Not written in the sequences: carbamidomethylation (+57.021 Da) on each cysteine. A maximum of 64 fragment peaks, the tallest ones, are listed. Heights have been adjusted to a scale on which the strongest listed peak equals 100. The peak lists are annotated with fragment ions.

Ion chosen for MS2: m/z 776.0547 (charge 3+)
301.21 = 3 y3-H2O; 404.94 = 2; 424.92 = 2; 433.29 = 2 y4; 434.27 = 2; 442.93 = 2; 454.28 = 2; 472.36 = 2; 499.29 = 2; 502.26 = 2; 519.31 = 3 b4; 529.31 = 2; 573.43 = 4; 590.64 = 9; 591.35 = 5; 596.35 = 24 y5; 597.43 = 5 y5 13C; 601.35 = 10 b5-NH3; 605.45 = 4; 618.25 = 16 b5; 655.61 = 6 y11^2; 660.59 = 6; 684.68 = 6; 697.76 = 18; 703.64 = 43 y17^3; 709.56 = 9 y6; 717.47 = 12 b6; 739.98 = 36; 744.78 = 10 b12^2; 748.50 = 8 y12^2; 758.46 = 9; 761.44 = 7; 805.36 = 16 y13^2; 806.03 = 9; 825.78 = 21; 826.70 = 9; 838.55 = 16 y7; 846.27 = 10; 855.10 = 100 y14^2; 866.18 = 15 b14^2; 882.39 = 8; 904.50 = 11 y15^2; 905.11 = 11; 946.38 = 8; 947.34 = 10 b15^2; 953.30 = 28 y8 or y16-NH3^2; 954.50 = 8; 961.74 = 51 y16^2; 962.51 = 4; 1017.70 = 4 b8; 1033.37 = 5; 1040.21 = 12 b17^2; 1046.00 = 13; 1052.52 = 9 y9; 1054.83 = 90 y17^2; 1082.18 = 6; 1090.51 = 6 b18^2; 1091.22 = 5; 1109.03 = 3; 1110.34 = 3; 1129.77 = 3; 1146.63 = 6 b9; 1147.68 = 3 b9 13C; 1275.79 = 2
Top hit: AFWNVVNWEKVDELYNATK
Confidence: 99%
Runners-up: nothing close
PTMs: none
Formula: C109H156N26O31
Source protein: Superoxide dismutase [Mn/Fe] 1 (sodA, P0A0J1)
Residues: 181-199
Organism: Staphylococcus aureus
Observed mass: 2325.142 Da

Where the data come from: organism=Staphylococcus aureus subsp. aureus str. Newman. Experimental condition: strain: Newman; material: cells; medium: chemically defined medium without methionine; treatment: methionine addition after methionine deprivation; dose: 10 mM methionine. Protease: trypsin. Fragment m/z values are accurate only to about 0.5.